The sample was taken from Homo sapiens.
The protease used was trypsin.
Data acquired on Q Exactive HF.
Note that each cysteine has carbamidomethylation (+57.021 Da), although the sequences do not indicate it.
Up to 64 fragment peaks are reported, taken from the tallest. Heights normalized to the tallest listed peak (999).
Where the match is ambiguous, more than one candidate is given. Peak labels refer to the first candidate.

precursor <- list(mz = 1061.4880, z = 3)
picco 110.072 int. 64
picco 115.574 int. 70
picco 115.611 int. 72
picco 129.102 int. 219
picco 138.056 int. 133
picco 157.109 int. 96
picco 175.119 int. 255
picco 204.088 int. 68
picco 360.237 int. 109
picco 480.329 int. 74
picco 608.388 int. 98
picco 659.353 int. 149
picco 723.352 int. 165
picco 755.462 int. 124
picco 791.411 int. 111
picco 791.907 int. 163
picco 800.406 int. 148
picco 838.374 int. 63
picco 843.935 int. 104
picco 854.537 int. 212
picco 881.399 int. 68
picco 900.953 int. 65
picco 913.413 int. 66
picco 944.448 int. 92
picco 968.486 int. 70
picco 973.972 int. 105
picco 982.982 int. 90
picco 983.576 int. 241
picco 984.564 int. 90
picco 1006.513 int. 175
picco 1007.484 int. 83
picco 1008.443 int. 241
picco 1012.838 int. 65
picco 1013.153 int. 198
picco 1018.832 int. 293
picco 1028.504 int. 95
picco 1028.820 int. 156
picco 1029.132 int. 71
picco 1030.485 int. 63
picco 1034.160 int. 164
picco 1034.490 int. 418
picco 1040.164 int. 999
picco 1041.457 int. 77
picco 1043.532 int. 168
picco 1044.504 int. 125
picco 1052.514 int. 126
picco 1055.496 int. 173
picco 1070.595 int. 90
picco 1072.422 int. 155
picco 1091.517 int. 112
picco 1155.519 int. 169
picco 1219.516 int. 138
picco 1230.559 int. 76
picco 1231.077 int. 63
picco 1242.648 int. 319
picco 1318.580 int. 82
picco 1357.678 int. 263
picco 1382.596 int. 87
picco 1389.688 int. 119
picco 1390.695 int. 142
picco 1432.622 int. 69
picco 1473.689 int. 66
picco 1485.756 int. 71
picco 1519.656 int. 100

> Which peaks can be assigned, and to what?
y1 +R (175.119), y3 +GK (360.237), y6 +SM(ox)E (723.352), y7 +D (838.374), y9 +SM(ox) (1072.422), y10 +F (1219.516), y11 +Y (1382.596), y15(2+) (913.413), b4 (480.329), b5 +Q (608.388), b6 +F (755.462), b7 +V (854.537), b8 +E (983.576), b9 +S (1070.595), b11 +GD (1242.648), b12 +D (1357.678), b13 +K (1485.756), b14(2+) +N (800.406), b15(2+) +S (843.935), b16(2+) +N (900.953), b21(2+) (1230.559), y1-18 (157.109), y6-64 (659.353), y9-64 (1008.443), y10-64 (1155.519), y11-64 (1318.580), y12-64 (1432.622), y13-64 (1519.656), y15-64(2+) (881.399), b14-18(2+) (791.411), b14-17(2+) (791.907), b17-17(2+) (973.972), p-64(3+) (1040.164), p-18(3+) (1055.496)

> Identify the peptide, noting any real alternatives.
RPIIQFVESGDDKNSNYFSM(ox)DSM(ox)EGKR
ID confidence: secure
Alternatives: none close